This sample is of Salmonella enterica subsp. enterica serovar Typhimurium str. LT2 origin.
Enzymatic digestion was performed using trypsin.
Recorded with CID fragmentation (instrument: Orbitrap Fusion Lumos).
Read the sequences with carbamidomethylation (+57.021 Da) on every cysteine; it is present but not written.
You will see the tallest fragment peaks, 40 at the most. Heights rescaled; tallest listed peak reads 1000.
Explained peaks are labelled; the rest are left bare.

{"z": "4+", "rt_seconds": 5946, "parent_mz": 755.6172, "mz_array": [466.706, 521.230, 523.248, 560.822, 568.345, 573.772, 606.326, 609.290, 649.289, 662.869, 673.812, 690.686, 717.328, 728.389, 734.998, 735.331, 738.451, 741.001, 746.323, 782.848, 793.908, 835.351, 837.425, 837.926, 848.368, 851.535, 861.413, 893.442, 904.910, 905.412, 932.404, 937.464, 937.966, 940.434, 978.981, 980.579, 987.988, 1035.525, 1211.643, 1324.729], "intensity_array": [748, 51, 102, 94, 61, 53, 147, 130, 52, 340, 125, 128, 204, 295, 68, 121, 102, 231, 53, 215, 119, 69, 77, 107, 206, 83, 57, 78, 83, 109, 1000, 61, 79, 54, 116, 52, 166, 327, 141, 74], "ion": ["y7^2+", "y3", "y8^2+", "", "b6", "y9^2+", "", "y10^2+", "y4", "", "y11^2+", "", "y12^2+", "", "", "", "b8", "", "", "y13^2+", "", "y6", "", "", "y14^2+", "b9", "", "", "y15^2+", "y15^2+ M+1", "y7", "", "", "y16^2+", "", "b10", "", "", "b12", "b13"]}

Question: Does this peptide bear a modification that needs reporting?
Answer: No.

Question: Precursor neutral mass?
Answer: The calculation (m/z − 1.00728) × 4 returns 3018.440 Da.

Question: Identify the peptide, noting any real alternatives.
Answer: ALLAQAGLLECALMMSEATLPGEQCWR
Certainty: confident
Also possible: none

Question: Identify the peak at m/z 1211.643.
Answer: Peak at m/z 1211.643, assigned b12: the first 12 residues (ALLAQAGLLECA), charge 1+.